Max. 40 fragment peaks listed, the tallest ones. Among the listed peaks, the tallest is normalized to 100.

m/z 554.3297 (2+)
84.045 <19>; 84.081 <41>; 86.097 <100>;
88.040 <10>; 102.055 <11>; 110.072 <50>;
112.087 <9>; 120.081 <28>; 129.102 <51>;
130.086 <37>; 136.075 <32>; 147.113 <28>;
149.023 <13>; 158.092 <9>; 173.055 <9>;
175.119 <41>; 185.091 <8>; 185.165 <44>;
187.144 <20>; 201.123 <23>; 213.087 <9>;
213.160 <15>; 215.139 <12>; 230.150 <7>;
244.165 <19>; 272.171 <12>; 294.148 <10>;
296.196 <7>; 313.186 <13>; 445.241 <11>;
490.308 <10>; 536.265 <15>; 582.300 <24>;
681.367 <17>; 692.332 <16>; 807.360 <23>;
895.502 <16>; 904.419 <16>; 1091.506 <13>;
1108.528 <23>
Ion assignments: 147.113 (y(1)); 244.165 (y(2)); 445.241 (y(4)); 582.300 (y(5)); 681.367 (y(6)); 895.502 (y(8)); 213.160 (b(2)); 129.102 (y(1)-H2O); 130.086 (y(1)-NH3); 296.196 (b(3)-H2O); 185.165 (a(2)); 187.144 (int. IT-CO); 215.139 (int. IT); 84.081 (imm(K-NH3)); 86.097 (imm(L/I)); 110.072 (imm(H))
First choice: VITIVHSNPK [confident]
Mods: none; Explained intensity: 56%; Precursor neutral mass: 1106.645 Da; Stretches of unproven order: V1-I2, T3-I4, S7-N8

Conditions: The sample is from Schistosoma mansoni. The sample: material: male posterior third (back end); time: adult, 45 days after mouse infection; sex: male. Proteolysis: trypsin.